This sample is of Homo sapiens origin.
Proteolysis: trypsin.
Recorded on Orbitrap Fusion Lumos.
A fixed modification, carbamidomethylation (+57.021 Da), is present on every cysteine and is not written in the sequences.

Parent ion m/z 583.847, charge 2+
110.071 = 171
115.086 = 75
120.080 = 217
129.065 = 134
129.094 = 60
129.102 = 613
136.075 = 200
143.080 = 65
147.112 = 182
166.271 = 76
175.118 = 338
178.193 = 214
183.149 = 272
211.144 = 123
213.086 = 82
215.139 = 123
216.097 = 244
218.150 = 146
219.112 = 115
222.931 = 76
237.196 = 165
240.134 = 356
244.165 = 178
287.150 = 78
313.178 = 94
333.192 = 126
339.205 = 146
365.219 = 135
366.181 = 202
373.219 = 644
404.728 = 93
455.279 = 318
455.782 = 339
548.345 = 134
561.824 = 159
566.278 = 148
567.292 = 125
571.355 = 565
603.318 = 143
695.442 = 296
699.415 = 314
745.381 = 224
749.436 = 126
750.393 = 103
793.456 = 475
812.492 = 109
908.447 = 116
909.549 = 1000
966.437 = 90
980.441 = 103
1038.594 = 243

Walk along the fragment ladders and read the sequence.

The precursor is at m/z 583.847, its charge is 2+, and its neutral mass is 1165.679 Da.

y series, C-terminal end first, starting from the mass of water plus a proton (19.018):
y1 175.118: +156.100 = R
y ion 571.355: +396.237 = a stretch of undetermined residues
y ion 699.415: +128.060 = Q
y ion 812.492: +113.077 = L/I
y ion 909.549: +97.057 = P
y ion 1038.594: +129.045 = E
From the last y ion to the intact peptide (MH+): 128.09 = K

Partial sequence: KEPLQ[gap 396.237]R. Any L could be I.

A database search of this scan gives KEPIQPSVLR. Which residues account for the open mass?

PSVL accounts for the 396.237 gap (calc. 396.237).
The peptide's calculated mass is 1165.682 Da.

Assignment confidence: confident, 99%
Explained peaks: {"y8": 909.549, "y5": 571.355, "b2-H2O": 240.134, "y8^2+ M+1": 455.782, "y1": 175.118, "y8^2+": 455.279, "y6": 699.415, "y9": 1038.594, "int. PIQ": 339.205, "y7": 812.492}